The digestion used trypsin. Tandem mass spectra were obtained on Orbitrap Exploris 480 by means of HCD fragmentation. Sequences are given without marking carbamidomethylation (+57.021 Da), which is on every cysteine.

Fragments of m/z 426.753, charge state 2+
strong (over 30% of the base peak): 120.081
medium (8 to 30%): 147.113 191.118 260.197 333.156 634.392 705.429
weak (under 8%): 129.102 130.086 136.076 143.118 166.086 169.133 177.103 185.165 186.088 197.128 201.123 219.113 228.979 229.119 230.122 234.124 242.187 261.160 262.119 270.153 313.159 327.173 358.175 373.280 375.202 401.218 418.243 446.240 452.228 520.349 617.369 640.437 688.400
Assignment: FANFLLK (confidence 99%)
Modified residues: none
Bond coverage: 6 of 6
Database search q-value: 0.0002
Neutral mass: 851.491 Da
Matched peaks: 120.081: immonium F, 129.102: y1-H2O, 130.086: y1-NH3, 147.113: y1, 186.088: int(AN), 191.118: a2, 219.113: b2, 234.124: int(NF-CO), 242.187: y2-H2O, 260.197: y2, 261.160: int(FL), 262.119: int(NF), 333.156: b3, 373.280: y3, 375.202: int(NFL), 418.243: prec-NH3 2+, 446.240: int(ANFL), 520.349: y4, 617.369: y5-NH3, 634.392: y5, 688.400: y6-NH3, 705.429: y6